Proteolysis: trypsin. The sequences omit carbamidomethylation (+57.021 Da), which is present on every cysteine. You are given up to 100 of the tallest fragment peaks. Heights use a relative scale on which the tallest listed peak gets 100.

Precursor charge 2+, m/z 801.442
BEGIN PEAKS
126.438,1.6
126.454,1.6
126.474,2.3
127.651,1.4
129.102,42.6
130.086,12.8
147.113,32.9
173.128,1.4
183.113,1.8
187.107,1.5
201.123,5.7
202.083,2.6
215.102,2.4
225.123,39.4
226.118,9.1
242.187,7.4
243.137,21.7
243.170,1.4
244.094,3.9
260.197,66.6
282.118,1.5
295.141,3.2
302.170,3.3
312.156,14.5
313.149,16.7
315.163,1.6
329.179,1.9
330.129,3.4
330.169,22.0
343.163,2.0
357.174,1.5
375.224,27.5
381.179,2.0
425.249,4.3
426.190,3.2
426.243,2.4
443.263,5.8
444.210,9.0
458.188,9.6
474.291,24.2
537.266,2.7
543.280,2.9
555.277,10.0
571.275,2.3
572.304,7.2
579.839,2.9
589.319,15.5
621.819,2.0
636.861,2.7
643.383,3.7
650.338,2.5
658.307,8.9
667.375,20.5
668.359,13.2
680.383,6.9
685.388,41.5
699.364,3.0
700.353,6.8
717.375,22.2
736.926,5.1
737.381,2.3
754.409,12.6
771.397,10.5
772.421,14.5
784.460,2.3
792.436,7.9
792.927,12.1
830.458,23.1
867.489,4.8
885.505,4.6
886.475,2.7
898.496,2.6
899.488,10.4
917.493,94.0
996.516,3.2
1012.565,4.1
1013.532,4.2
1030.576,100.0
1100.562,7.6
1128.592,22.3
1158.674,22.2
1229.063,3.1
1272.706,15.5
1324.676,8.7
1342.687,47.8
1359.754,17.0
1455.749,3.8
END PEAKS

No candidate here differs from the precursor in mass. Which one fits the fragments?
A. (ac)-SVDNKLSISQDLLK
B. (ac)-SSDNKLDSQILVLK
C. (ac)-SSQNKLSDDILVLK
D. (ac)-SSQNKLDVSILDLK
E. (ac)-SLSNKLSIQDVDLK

Pick E, (ac)-SLSNKLSIQDVDLK.

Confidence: 99%
Annotated peaks: 147.11 [y1]; 260.20 [y2]; 375.22 [y3]; 474.29 [y4]; 589.32 [y5]; 717.38 [y6]; 830.46 [y7]; 917.49 [y8]; 1030.58 [y9]; 1158.67 [y10]; 579.84 [y10++]; 1272.71 [y11]; 636.86 [y11++]; 1359.75 [y12]; 680.38 [y12++]; 736.93 [y13++]; 243.14 [b2]; 330.17 [b3]; 444.21 [b4]; 572.30 [b5]; 685.39 [b6]; 772.42 [b7]; 885.51 [b8]; 1128.59 [b10]; 1342.69 [b12]; 129.10 [y1-H2O]; 130.09 [y1-NH3]; 242.19 [y2-H2O]; 243.17 [y2-NH3]; 699.36 [y6-H2O]; 700.35 [y6-NH3]; 899.49 [y8-H2O]; 1012.57 [y9-H2O]; 225.12 [b2-H2O]; 312.16 [b3-H2O]; 555.28 [b5-NH3]; 667.38 [b6-H2O]; 668.36 [b6-NH3]; 754.41 [b7-H2O]; 867.49 [b8-H2O]; 1324.68 [b12-H2O]; 302.17 [a3]; 792.44 [precursor-H2O++]; 792.93 [precursor-NH3++]; 173.13 [internal LS-CO]; 183.11 [internal LS-H2O]; 187.11 [internal DV-CO]; 201.12 [internal LS]; 202.08 [internal SN]; 215.10 [internal DV]; 244.09 [internal QD]; 330.13 [internal DVD]; 343.16 [internal QDV]; 357.17 [internal IQD]; 443.26 [internal LSNK]; 458.19 [internal QDVD]